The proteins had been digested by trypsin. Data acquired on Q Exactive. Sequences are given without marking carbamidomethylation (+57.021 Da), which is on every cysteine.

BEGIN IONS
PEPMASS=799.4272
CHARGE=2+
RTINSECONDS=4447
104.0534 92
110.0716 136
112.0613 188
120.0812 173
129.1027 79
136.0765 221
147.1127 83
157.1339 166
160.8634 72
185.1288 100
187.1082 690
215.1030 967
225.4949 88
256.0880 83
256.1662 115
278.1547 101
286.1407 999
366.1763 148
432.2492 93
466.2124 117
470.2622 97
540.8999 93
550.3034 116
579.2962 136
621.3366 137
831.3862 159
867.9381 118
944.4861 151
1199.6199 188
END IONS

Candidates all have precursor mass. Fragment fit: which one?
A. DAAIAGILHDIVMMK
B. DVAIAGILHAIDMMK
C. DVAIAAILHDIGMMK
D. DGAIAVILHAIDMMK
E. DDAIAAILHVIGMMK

C, that is, DVAIAAILHDIGMMK. In terms of matched b and y ions, the counts are 4 for A, 6 for B, 10 for C, 3 for D and 4 for E.

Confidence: near certain, 99%
Matched peaks:
- y1 +K, 147.1127
- y2 +M, 278.1547
- y4 +GM, 466.2124
- y5 +I, 579.2962
- y7 +HD, 831.3862
- y8 +L, 944.4861
- y11 +AAI, 1199.6199
- b2 +DV, 215.1030
- b3 +A, 286.1407
- b5 +IA, 470.2622
- y1-H2O, 129.1027
- a2, 187.1082
- internal-AI-CO, 157.1339
- internal-AI, 185.1288
- internal-AIA, 256.1662
- internal-LHD, 366.1763
- imm. M, 104.0534
- imm. H, 110.0716